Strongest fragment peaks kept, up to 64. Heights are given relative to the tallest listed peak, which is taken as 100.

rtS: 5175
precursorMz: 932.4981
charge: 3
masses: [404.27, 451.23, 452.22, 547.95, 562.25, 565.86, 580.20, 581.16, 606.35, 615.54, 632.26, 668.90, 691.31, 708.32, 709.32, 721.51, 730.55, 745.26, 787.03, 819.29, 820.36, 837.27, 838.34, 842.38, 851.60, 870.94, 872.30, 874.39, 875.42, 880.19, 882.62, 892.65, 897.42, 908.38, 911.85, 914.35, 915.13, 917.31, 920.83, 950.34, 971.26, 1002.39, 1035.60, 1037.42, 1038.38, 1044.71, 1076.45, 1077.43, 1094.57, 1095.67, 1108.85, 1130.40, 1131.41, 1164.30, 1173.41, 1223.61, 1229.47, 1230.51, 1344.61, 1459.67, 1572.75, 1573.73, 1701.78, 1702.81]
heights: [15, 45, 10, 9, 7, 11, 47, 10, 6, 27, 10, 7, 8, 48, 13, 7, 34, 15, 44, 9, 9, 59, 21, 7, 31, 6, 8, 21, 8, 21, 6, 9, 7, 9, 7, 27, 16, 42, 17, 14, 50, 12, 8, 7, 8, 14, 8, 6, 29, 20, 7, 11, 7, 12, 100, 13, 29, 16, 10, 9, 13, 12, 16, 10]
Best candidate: (+304.21)-VK(+100.02)LEQQVDDLEGSLEQEK(+304.21) (confidence 0.90)
PTMs: a TMTpro tag on the N-terminus, succinylation on K2 and a TMTpro tag on K18 | Elemental formula: C108[13C]14H201N25[15N]4O44 | Calculated mass: 2794.4733 Da | Precursor error: -0.3 ppm | Share of listed intensity explained: 87% | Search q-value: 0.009
Interpreted peaks:
404.27 b1
451.23 y1
452.22 y1 iso1
547.95 y7++
562.25 y2-H2O
565.86 b6++
580.20 y2
581.16 y2 iso1
615.54 b7++
632.26 b2
668.90 y9++
691.31 y3-NH3
708.32 y3
709.32 y3 iso1
721.51 b9-H2O++
730.55 b9++
745.26 b3
787.03 b10++
819.29 y4-H2O
820.36 y4-NH3
837.27 y4
838.34 y4 iso1
842.38 b11-H2O++
851.60 b11++
870.94 b12-H2O++
874.39 b4
875.42 b4 iso1
880.19 b12++
897.42 y13++
914.35 b13-H2O++
950.34 y5
971.26 b14-H2O++ or b14-NH3++
1002.39 b5
1035.60 b15-H2O++
1037.42 y6
1044.71 b15++
1076.45 y7-H2O
1094.57 y7
1095.67 y7 iso1
1108.85 b16++
1130.40 b6
1131.41 b6 iso1
1173.41 b17++
1223.61 y8
1229.47 b7
1230.51 b7 iso1
1344.61 b8
1459.67 b9
1572.75 b10
1573.73 b10 iso1
1701.78 b11
1702.81 b11 iso1

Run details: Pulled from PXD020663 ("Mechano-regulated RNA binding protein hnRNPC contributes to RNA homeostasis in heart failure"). The sample was sourced from Homo sapiens. Digestion of the proteins employed trypsin. Instrument = Orbitrap Fusion Lumos; fragmentation = CID. Low-resolution MS/MS; allow 0.5 m/z on fragment masses.